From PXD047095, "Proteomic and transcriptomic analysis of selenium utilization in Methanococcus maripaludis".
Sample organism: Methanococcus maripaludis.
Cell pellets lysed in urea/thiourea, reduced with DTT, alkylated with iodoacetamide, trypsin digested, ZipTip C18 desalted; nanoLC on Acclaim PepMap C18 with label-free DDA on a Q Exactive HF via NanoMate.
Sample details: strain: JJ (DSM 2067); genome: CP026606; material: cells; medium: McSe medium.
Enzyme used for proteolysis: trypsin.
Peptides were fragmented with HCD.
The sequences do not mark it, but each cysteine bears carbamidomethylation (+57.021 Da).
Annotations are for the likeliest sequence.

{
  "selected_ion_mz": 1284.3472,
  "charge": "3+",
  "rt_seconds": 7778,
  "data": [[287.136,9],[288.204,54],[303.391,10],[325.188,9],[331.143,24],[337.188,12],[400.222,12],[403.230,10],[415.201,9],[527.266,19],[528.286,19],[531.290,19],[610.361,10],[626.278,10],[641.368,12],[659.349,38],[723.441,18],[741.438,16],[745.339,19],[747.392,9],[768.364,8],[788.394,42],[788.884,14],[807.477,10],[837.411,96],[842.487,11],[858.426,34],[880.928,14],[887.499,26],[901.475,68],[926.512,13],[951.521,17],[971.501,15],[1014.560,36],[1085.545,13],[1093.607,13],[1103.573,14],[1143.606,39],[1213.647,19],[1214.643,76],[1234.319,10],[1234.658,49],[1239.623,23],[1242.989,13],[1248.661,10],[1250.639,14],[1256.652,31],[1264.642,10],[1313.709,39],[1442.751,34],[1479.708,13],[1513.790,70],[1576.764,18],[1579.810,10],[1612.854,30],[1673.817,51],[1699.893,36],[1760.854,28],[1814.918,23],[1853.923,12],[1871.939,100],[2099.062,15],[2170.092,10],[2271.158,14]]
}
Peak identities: nothing assigned
Candidates, best first: unidentified